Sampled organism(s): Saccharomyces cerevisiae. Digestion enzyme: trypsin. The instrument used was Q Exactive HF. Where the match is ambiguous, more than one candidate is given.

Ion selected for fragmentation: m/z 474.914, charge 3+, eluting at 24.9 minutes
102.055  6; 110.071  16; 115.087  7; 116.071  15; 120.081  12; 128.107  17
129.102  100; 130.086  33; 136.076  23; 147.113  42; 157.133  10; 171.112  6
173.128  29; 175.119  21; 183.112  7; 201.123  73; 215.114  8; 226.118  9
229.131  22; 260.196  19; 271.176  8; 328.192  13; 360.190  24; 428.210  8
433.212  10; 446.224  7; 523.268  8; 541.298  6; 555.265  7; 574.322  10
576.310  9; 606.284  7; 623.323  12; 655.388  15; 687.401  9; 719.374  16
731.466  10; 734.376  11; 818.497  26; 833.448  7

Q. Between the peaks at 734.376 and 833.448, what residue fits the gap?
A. With a residue mass of 99.068, valine (V) matches the gap of 99.072.

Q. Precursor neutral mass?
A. The calculation (m/z − 1.00728) × 3 returns 1421.720 Da.

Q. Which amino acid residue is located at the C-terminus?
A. That is arginine (R).

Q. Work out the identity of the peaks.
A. y1 at 175.119, y5 at 606.284, y6 at 734.376, y7 at 833.448, y9++ at 555.265, b2 at 201.123, y9-CH4SO++ at 523.268, b2-H2O at 183.112, a2 at 173.128, imm. E at 102.055

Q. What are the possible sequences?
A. ISIEM[Oxidation]VKENSTR 0.99
Likely interfering peptide: KSASSLILK [z=2] - y1 at 147.113, y2 at 260.196, b6 at 574.322, b7 at 687.401, y7 at 731.466, y8 at 818.497